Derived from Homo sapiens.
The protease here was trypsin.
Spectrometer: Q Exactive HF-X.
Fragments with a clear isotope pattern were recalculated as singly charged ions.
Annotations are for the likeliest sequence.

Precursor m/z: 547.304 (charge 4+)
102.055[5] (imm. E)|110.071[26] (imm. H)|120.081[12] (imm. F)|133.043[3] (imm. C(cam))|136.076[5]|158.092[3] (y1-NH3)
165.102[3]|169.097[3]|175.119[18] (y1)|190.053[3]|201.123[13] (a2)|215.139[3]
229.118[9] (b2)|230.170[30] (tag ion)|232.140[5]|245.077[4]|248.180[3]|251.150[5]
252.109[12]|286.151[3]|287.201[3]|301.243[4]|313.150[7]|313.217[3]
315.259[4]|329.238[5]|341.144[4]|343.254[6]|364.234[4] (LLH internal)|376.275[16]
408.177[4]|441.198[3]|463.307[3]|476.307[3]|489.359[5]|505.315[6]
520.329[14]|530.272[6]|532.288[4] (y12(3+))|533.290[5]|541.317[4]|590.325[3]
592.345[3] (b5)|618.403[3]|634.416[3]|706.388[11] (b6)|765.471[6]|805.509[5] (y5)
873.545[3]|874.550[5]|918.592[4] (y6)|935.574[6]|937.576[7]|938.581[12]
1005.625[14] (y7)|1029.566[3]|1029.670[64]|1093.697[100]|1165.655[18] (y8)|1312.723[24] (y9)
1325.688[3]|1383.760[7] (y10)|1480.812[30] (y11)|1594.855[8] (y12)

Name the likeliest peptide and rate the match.
1. VELLHNPAFC[+57.0215]SLATTK[+229.1629]R - 99%

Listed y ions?
y1, y5, y6, y7, y8, y9, y10, y11 and y12.